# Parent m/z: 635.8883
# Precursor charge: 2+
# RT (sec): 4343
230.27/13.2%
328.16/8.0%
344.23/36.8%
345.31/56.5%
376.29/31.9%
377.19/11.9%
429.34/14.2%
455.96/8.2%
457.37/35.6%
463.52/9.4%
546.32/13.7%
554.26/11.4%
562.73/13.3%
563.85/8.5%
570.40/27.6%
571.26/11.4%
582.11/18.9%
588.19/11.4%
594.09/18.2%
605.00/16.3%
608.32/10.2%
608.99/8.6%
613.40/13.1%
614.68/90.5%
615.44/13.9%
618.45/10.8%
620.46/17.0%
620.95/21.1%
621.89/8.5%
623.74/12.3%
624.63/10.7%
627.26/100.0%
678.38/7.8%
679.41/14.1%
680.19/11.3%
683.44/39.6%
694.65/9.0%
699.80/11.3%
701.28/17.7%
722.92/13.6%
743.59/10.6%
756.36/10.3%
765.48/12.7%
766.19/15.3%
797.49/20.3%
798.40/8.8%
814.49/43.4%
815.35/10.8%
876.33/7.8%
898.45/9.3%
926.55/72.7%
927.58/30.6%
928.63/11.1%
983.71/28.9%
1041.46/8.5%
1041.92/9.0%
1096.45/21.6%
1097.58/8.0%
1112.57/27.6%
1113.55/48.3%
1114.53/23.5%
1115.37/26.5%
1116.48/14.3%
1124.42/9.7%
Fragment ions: 328.16 y3-NH3 | 344.23 b1 | 345.31 y3 | 429.34 a2 | 457.37 b2 | 570.40 b3 | 588.19 y5 | 627.26 prec-H2O++ | 683.44 b4 | 701.28 y6 | 797.49 b5 | 798.40 b5 isotope | 814.49 y7 | 815.35 y7 isotope | 926.55 b6 | 927.58 y8 | 928.63 y8 isotope | 983.71 b7
Proposed peptides:
  (tmt)-NILLNEGLR - 0.99
Modified residues: a TMT 6/10/11-plex tag on the N-terminus | Molecular formula: C53[13C]4H100N15[15N]O16 | Calculated mass: 1269.7608 Da | Precursor error: +1.0 ppm

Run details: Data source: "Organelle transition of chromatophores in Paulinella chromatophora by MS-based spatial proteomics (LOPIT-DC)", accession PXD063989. Sample organism: Paulinella chromatophora. Recorded for this sample: material: cells; channels: 10 differential centrifugation fractions plus whole cell lysate. Enzymatic digestion was performed using trypsin. Instrument = Orbitrap Fusion Lumos; fragmentation = CID. Low-resolution MS/MS; allow 0.5 m/z on fragment masses.